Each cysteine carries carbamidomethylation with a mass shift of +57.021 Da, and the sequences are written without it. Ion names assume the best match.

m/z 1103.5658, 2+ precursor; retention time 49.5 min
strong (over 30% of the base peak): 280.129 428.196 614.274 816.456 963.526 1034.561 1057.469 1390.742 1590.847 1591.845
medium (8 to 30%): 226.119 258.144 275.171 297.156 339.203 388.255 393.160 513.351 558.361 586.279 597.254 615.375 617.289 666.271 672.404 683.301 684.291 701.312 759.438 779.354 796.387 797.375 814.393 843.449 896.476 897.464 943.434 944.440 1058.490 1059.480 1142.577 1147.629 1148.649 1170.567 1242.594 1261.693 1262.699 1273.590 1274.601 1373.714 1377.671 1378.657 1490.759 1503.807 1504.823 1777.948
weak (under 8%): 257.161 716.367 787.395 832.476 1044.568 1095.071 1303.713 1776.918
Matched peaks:
1034.561 y11+
816.456 y9+
1390.742 y14+
963.526 y10+
1591.845 y16+ isotope
1590.847 y16+
1147.629 y12+
1262.699 y13+ isotope
1261.693 y13+
258.144 y2-NH3+
1504.823 y15+ isotope
388.255 y3+
796.387 b14++
1503.807 y15+
1373.714 y14-NH3+
672.404 y7+
275.171 y2+
1059.480 b8+
759.438 y8+
615.375 y6+
558.361 y5+
1776.918 y17+
257.161 y2-H2O+
1095.071 p-NH3++
Assignment: [Acetyl]-QKMWSIENIAFGSGGGLLQK (confidence 0.99)
Modified residues: acetylation on the N-terminus; Molecular formula: C99H156N26O29S; Bond coverage: 15 of 19; Measured neutral mass: 2205.117 Da; Order taken from the database: Q1-M3, G16-L17, Q19-K20

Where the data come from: The sample comes from Homo sapiens. Experimental condition: run type: fraction series; strain: MHCC97H; material: cells; health: hepatocellular carcinoma; method: Q Exactive, data-dependent LC-MS/MS; fraction: fraction 17. Fragmentation used: HCD.